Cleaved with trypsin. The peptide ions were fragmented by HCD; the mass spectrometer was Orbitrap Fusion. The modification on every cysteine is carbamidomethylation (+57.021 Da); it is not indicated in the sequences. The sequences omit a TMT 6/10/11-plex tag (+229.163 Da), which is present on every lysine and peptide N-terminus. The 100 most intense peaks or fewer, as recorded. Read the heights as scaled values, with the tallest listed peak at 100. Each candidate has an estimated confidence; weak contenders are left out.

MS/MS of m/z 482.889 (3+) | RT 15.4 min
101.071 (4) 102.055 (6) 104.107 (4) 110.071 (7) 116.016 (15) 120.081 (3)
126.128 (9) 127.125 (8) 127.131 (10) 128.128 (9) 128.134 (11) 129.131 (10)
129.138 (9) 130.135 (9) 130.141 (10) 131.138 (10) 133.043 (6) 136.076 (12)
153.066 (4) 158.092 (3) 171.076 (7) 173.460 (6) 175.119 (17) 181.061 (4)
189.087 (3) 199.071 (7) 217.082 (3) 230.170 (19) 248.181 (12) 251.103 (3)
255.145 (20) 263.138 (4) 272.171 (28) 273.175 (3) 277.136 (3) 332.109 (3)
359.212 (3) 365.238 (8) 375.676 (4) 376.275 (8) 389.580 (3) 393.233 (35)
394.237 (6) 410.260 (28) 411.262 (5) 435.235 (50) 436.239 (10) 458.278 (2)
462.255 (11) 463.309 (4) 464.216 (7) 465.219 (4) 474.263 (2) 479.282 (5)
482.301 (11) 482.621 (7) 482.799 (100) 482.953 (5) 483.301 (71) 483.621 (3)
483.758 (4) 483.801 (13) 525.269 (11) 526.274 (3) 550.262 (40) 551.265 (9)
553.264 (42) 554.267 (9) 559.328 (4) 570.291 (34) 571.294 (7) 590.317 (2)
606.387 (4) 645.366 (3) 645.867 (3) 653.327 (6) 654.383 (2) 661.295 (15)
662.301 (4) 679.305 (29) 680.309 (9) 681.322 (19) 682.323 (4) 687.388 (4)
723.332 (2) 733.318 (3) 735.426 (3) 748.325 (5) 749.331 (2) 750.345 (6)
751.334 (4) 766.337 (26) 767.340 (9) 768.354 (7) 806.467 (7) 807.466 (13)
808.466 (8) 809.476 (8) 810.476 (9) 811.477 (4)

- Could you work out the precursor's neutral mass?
  Result 1445.645 Da; calc: (m/z − 1.00728) × 3.

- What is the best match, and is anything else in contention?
  YCQSEDYPR, very strong

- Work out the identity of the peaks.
  101.071 Imm-Q | 102.055 Imm-E | 126.128 reporter | 127.125 reporter | 127.131 reporter | 128.128 reporter | 128.134 reporter | 129.131 reporter | 129.138 reporter | 130.135 reporter | 130.141 reporter | 131.138 reporter | 133.043 Imm-C(cam) | 136.076 Imm-Y | 158.092 y1-NH3 | 175.119 y1 | 189.087 SE-CO internal | 199.071 SE-H2O internal | 217.082 SE internal | 230.170 whole tag | 255.145 y2-NH3 | 272.171 y2 | 273.175 y2 iso1 | 332.109 SED internal | 365.238 a1 | 393.233 b1 | 394.237 b1 iso1 | 435.235 y3 | 436.239 y3 iso1 | 525.269 a2 | 526.274 a2 iso1 | 550.262 y4 | 551.265 y4 iso1 | 553.264 b2 | 554.267 b2 iso1 | 653.327 a3 | 661.295 y5-H2O | 662.301 y5-H2O iso1 | 679.305 y5 | 680.309 y5 iso1 | 681.322 b3 | 682.323 b3 iso1 | 748.325 y6-H2O | 749.331 y6-H2O iso1 | 750.345 b4-H2O | 751.334 b4-NH3 | 766.337 y6 | 767.340 y6 iso1 | 768.354 b4

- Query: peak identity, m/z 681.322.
  The identity of the m/z 681.322 peak is b3: the first 3 residues (YCQ), charge 1+.

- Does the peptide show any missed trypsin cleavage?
  There are none.